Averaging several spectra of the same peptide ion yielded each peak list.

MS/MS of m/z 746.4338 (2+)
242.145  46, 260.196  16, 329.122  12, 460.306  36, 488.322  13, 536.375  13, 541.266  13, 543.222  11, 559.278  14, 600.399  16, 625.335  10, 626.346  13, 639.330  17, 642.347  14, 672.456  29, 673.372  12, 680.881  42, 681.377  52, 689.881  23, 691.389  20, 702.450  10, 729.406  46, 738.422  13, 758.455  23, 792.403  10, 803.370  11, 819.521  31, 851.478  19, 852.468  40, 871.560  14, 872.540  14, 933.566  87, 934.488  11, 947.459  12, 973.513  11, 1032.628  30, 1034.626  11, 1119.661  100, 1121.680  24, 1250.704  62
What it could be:
1. IQMSVNFLVSLLK 0.99
Formula: C69H118N16O18S; Monoisotopic mass: 1490.8531 Da; Order not fixed by the main ion series: L8-V9, S10-L11, L12-K13
Interpreted peaks: y2 260.196, y4 460.306, y6 672.456, y7 819.521, y8 933.566, y9 1032.628, y10 1119.661, y11 1250.704, y12++ 689.881, b2 242.145, b5 559.278, y12-H2O++ 680.881, b7-NH3 803.370, y12-H2O++ isotope 681.377

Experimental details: The sample was prepared from Zea mays. The peptide ions were fragmented by CID.